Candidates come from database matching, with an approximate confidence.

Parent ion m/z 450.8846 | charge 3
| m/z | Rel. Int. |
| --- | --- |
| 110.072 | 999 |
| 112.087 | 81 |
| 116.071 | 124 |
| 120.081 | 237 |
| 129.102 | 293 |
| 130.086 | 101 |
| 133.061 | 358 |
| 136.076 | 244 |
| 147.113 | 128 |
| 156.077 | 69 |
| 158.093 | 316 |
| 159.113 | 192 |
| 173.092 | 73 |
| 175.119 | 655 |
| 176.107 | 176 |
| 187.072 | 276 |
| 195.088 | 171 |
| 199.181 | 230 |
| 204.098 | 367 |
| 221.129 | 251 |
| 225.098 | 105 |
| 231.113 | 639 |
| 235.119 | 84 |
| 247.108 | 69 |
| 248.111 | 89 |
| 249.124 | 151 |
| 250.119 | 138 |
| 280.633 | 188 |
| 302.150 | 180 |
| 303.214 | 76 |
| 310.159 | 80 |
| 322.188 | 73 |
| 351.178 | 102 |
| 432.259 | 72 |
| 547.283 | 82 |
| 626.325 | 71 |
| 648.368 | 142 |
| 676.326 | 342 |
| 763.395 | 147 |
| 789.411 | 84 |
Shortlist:
1. HSEPHDSATTIR, 90%
Modified residues: none
Molecular formula: C55H87N19O21
Mass error: -0.3 ppm
Share of listed intensity explained: 30%
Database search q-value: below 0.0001
Stretches of unproven order: H1-S2, E3-H5, S7-I11
Annotation:
ion	m/z
y1	175.119
y6	648.368
y7	763.395
b2	225.098
y1-NH3	158.093
H immonium	110.072
R-NH3 immonium	112.087

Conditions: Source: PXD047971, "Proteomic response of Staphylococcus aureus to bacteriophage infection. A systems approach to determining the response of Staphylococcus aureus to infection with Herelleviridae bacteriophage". Sample origin: Staphylococcus aureus. The sample: strain: SA191REV (sequence type 239); material: cells; medium: LB. Protein cleavage by trypsin. Instrument | Q Exactive HF.